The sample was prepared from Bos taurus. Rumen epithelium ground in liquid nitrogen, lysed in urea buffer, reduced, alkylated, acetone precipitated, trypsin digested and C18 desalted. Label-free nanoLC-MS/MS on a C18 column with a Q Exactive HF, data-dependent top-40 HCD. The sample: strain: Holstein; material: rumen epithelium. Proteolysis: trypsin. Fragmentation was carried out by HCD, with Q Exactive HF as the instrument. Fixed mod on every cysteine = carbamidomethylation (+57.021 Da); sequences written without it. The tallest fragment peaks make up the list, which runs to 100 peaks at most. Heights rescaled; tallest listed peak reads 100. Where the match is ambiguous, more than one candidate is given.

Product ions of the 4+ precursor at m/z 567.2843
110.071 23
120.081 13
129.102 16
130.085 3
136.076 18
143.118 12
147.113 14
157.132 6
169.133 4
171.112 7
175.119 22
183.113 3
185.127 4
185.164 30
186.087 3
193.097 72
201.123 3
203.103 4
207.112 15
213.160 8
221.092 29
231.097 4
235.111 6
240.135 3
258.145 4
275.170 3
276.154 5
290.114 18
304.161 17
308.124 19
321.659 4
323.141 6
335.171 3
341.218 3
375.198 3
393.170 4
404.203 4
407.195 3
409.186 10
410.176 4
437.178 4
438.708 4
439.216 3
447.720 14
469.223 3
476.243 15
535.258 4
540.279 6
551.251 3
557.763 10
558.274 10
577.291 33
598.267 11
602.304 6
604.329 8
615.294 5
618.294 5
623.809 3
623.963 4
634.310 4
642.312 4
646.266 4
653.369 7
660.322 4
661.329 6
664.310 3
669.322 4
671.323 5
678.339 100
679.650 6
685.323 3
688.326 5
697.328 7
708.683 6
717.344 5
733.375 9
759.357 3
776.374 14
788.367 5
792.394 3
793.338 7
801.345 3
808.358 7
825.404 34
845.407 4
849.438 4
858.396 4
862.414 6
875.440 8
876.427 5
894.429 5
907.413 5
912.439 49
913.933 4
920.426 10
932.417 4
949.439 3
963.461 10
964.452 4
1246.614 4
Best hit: VLGQHLDQEPAKR(+0.98)EEQMEK
Conf.: very weak
Observed mass: 2265.108 Da
Ion assignments:
immonium H	110.07
y1-18	129.10
y1-17	130.09
y1	147.11
a2	185.16
b2	213.16
y2-18	258.15
y2	276.15
y3	407.20
y4	535.26
y10-17^2+	615.29
y10^2+	623.81
y17^3+	685.32
y11^2+	688.33
y6	793.34
y7-18	932.42
y10	1246.61